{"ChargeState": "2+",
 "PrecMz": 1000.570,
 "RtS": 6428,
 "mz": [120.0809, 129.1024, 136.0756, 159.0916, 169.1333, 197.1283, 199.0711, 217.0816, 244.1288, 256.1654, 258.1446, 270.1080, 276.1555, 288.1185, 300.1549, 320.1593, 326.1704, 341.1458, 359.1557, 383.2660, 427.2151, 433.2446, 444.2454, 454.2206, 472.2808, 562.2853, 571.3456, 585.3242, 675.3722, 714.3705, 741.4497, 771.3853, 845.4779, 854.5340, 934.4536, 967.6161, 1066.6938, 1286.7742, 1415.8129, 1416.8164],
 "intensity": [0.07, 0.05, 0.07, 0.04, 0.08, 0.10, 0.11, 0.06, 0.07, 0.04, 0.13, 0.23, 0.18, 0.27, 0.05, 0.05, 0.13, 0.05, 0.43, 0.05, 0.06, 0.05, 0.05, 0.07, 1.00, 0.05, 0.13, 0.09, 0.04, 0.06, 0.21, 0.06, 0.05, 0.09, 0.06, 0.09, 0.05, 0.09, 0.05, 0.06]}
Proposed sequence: DTAALLEGYVLIGLVPVEK
Probability correct: 99%
Modified residues: none; Explained intensity: 91%; Backbone bonds with an ion: 13 of 18; Order taken from the database: D1-T2, G13-L14, P16-V17, E18-K19
Marked peaks: y4 at 472.2808; b4 at 359.1557; b3 at 288.1185; b3-H2O at 270.1080; y7 at 741.4497; y2 at 276.1555; y5 at 571.3456; y2-H2O at 258.1446; internal PVE at 326.1704; b2-H2O at 199.0711; internal VP at 197.1283; y8 at 854.5340; y9 at 967.6161; y12 at 1286.7742; b6 at 585.3242; internal VP-CO at 169.1333; internal TAA at 244.1288; imm Y at 136.0756; b2 at 217.0816; y13 isotope at 1416.8164; b8 at 771.3853; b7 at 714.3705; b9 at 934.4536; internal VLIG at 383.2660; y13 at 1415.8129; b4-H2O at 341.1458; y10 at 1066.6938; internal GYVL at 433.2446; y1-H2O at 129.1024; internal LEG at 300.1549; internal GYV at 320.1593; internal AAL at 256.1654

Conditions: In terms of species, the sample is from Drosophila melanogaster. Peptides were produced with trypsin as the protease. Note that the data were acquired on Q Exactive with HCD fragmentation.